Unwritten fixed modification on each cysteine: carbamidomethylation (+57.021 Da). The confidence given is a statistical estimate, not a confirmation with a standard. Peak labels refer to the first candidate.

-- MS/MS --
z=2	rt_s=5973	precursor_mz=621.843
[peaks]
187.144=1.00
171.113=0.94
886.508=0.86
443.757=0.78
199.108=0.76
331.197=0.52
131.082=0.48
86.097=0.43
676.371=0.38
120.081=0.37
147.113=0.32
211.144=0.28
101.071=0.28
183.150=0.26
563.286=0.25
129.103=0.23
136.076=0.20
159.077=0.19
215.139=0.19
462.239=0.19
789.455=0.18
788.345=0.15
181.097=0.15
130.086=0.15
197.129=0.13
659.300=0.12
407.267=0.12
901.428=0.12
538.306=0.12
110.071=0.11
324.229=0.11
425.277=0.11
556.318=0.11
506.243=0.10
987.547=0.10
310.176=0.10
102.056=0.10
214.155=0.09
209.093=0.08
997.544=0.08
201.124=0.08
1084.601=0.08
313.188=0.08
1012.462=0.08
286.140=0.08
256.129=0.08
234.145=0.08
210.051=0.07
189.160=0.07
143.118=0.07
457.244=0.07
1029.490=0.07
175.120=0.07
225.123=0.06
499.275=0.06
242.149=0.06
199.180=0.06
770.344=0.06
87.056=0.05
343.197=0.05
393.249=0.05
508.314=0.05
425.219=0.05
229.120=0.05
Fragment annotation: 86.097 is immonium L/I, 129.103 is y1-H2O, 130.086 is y1-NH3, 131.082 is a2, 147.113 is y1, 159.077 is b2, 171.113 is int. PT-CO, 181.097 is int. PT-H2O, 183.150 is int. PL-CO, 187.144 is int. LT-CO, 197.129 is int. LT-H2O, 199.108 is int. PT, 211.144 is int. PL, 215.139 is int. LT, 234.145 is y2, 256.129 is b3, 313.188 is y3-H2O, 324.229 is int. PLL, 331.197 is y3, 425.277 is int. TPLL, 443.757 is y8(2+), 462.239 is y4, 556.318 is int. PLLTM, 563.286 is y5, 676.371 is y6, 789.455 is y7, 886.508 is y8, 987.547 is y9, 1084.601 is y10
ID: SAPTPLLTMPSK
ID confidence: 99%
Mods: none
Molecular formula: C55H95N13O17S
Monoisotopic mass: 1241.6690 Da
Bonds covered: 10 of 11
Source protein: KH domain-containing protein akap-1 (akap-1, Q09285)
Protein positions: 309-320
Species: Caenorhabditis elegans
Observed mass: 1241.671 Da
Order not shown by the fragments: S1-A2

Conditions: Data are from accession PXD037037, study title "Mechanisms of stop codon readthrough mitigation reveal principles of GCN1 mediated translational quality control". The study covers Caenorhabditis elegans and Homo sapiens. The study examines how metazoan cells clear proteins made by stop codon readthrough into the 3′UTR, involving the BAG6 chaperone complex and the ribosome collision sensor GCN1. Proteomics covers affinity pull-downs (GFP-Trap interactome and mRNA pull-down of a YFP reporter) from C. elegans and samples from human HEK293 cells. For digestion, trypsin was used. Instrument: Q Exactive HF, HCD.